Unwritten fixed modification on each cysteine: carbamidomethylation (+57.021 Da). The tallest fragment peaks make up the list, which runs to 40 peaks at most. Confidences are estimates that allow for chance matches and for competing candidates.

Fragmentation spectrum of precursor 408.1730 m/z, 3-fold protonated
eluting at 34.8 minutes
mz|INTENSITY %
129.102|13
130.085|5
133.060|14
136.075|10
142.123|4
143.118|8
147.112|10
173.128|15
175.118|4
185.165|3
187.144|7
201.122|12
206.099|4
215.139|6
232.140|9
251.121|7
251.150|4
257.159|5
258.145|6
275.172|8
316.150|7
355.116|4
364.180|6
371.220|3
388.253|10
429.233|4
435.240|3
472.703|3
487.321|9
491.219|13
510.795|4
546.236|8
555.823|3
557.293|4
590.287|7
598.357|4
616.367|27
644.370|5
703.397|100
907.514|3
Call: MFGCHVGSDGR
Confidence in the match: 99%
Modified residues: only the fixed ones | Monoisotopic mass: 1221.5019 Da | Precursor mass error: -3.9 ppm | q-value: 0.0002 | Order taken from the database: G3-C4, G7-D9
Fragment annotation: 175.118 -> y1 | 232.140 -> y2 | 491.219 -> y5 | 590.287 -> y6 | 364.180 -> y7++ | 472.703 -> y9++ | 546.236 -> y10++ | 251.121 -> a2
Probable second peptide in the scan: ISEVLQK, charge 2, m/z 408.74; its peaks: 147.112 -> y1 | 201.122 -> b2 | 275.172 -> y2 | 388.253 -> y3 | 429.233 -> b4 | 487.321 -> y4 | 616.367 -> y5 | 703.397 -> y6

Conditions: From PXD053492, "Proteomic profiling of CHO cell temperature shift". Organism(s): Cricetulus griseus. Conditions of this sample: strain: CHO-K1 (monoclonal antibody producing); material: cells; medium: SFM-II; treatment: temperature shift to 31 °C. Enzymatic digestion was performed using trypsin. Spectra were recorded on Orbitrap Eclipse using HCD fragmentation.